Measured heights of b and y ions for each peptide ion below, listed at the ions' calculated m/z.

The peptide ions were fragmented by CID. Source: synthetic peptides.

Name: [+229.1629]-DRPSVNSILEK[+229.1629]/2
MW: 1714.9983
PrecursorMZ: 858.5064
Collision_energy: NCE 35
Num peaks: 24
345.197 12 b(1)
376.276 28 y(1)
493.267 2 b(7)(2+)
501.298 15 b(2)
505.318 12 y(2)
549.809 3 b(8)(2+)
606.351 4 b(9)(2+)
608.361 1 y(9)(2+)
618.402 17 y(3)
670.872 11 b(10)(2+)
686.411 100 y(10)(2+)
731.486 7 y(4)
784.451 2 b(5)
818.518 17 y(5)
898.494 5 b(6)
932.561 8 y(6)
985.526 3 b(7)
1031.630 3 y(7)
1098.610 7 b(8)
1118.662 2 y(8)
1211.695 9 b(9)
1215.715 41 y(9)
1340.737 26 b(10)
1371.816 6 y(10)

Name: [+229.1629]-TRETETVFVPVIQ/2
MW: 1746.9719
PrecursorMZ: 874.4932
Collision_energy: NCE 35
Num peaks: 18
260.160 6 y(2)
456.282 56 y(4)
487.319 3 b(2)
523.788 9 b(7)(2+)
555.350 6 y(5)
597.322 41 b(8)(2+)
646.856 100 b(9)(2+)
695.382 44 b(10)(2+)
702.419 9 y(6)
709.388 3 y(12)(2+)
717.409 6 b(4)
744.917 31 b(11)(2+)
846.452 19 b(5)
947.500 3 b(6)
1046.568 12 b(7)
1193.636 12 b(8)
1292.705 62 b(9)
1488.826 3 b(11)

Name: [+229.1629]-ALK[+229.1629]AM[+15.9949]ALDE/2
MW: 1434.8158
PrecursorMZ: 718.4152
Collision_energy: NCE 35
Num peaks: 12
301.207 4 b(1)
414.291 3 b(2)
421.797 8 b(4)(2+)
495.315 8 b(5)(2+)
530.833 13 b(6)(2+)
587.375 17 b(7)(2+)
644.889 100 b(8)(2+)
665.281 2 y(6)
771.549 4 b(3)
842.586 3 b(4)
1022.539 3 y(7)
1135.623 3 y(8)

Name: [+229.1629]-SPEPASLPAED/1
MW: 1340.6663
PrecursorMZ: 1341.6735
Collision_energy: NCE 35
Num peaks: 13
431.177 6 y(4)
543.298 32 b(3)
544.261 3 y(5)
631.293 2 y(6)
640.350 3 b(4)
711.387 33 b(5)
798.419 52 b(6)
799.383 17 y(8)
911.504 100 b(7)
1008.556 15 b(8)
1025.479 21 y(10)
1079.593 12 b(9)
1208.636 57 b(10)

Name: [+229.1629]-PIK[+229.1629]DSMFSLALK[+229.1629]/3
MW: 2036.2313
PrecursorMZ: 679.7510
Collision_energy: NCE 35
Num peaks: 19
376.276 38 y(1)
399.286 6 b(3)(2+)
456.800 100 b(4)(2+)
489.360 38 y(2)
500.316 19 b(5)(2+)
560.397 50 y(3)
565.836 31 b(6)(2+)
639.370 31 b(7)(2+)
673.481 12 y(4)
682.886 19 b(8)(2+)
739.428 44 b(9)(2+)
760.513 38 y(5)
774.947 75 b(10)(2+)
799.473 12 y(10)(2+)
831.489 25 b(11)(2+)
856.015 12 y(11)(2+)
907.581 19 y(6)
912.592 31 b(4)
1125.654 25 y(8)

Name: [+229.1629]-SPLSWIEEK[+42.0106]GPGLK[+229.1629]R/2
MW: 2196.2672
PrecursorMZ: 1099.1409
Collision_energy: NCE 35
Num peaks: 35
317.202 6 b(1)
513.835 2 y(7)(2+)
527.339 11 b(3)
532.377 6 y(2)
578.356 4 y(8)(2+)
614.371 18 b(4)
642.877 4 y(9)(2+)
645.461 5 y(3)
671.366 1 b(9)(2+)
699.877 5 b(10)(2+)
702.482 5 y(4)
776.914 1 b(12)(2+)
792.459 6 y(11)(2+)
799.535 29 y(5)
800.450 35 b(5)
833.456 2 b(13)(2+)
835.975 10 y(12)(2+)
856.557 48 y(6)
892.517 2 y(13)(2+)
913.534 22 b(6)
941.043 100 y(14)(2+)
1012.085 28 b(14)(2+)
1026.662 49 y(7)
1042.577 35 b(7)
1155.705 36 y(8)
1171.620 26 b(8)
1284.747 33 y(9)
1341.725 20 b(9)
1397.831 23 y(10)
1398.747 31 b(10)
1552.821 1 b(12)
1583.911 13 y(11)
1665.905 3 b(13)
1670.943 11 y(12)
1881.080 19 y(14)